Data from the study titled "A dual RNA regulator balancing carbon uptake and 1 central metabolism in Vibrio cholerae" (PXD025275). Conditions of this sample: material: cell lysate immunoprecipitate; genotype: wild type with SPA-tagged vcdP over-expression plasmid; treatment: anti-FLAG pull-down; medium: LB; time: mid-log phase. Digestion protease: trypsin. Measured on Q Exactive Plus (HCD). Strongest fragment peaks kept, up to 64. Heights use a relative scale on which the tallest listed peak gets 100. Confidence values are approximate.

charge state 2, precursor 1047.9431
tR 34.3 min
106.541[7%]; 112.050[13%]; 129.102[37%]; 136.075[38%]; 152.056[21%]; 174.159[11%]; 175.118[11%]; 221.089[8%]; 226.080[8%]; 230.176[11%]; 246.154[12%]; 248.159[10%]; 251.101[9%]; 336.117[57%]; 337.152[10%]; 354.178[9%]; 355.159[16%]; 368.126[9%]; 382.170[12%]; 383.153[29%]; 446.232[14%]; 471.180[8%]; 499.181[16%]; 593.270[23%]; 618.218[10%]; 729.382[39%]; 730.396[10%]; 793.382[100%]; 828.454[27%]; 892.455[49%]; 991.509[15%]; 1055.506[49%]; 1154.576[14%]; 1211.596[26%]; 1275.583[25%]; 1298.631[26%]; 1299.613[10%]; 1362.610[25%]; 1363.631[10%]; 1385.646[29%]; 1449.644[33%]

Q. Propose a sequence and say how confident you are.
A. DYGYM[Oxidation]SSGYYVSLM[Oxidation]AEAR
P(correct): 99%

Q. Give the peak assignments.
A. Y immonium = 136.075, y1 = 175.118, internal YG = 221.089, y2 = 246.154, a2 = 251.101, b3 = 336.117, internal GYM[Oxidation] = 368.126, y4 = 446.232, b4 = 499.181, y5 = 593.270, y7-CH4SO = 729.382, y7 = 793.382, y8-CH4SO = 828.454, y8 = 892.455, y9-CH4SO = 991.509, y9 = 1055.506, y10-CH4SO = 1154.576, y11-CH4SO = 1211.596, y11 = 1275.583, y12-CH4SO = 1298.631, y12 = 1362.610, y13 = 1449.644

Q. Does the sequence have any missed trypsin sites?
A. There are none.

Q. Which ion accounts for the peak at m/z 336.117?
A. What appears at m/z 336.117 is b3, namely the first 3 residues (DYG), charge 1+.

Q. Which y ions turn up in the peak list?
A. y1, y2, y4, y5, y7, y8, y9, y11, y12 and y13.